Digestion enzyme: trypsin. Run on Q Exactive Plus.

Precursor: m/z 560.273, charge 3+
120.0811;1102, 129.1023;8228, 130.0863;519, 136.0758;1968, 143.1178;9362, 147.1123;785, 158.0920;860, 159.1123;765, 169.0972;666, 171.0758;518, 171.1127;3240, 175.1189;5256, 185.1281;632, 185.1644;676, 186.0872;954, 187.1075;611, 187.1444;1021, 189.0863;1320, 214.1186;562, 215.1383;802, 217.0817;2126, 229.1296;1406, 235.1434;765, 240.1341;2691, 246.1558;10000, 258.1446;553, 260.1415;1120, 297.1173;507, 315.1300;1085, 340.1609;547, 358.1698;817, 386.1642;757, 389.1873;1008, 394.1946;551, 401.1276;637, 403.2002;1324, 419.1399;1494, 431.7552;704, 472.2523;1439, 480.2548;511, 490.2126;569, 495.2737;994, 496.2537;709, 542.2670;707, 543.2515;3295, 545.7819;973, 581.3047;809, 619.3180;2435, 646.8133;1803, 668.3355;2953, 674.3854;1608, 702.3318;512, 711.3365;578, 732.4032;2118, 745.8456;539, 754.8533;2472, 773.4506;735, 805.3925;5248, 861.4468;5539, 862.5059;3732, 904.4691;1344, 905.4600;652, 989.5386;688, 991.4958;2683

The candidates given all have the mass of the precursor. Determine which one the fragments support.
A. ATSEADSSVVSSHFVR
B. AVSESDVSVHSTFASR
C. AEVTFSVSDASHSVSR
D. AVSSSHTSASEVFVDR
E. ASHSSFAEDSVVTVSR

Option B: AVSESDVSVHSTFASR.

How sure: confident, 98%
Peak annotations:
120.0811,immonium F
143.1178,a2
158.0920,y1-17
159.1123,internal-VS-28
169.0972,internal-VS-18
171.0758,internal-ST-18
171.1127,b2
175.1189,y1
187.1075,internal-VS
189.0863,internal-ST
217.0817,internal-SE
240.1341,b3-18
258.1446,b3
394.1946,y7-18(2+)
403.2002,y7(2+)
419.1399,internal-SESD
480.2548,y4
496.2537,y9(2+)
545.7819,y10(2+)
581.3047,y5
646.8133,y12(2+)
668.3355,y6
702.3318,y13-18(2+)
711.3365,y13(2+)
745.8456,y14-18(2+)
754.8533,y14(2+)
805.3925,y7
904.4691,y8
991.4958,y9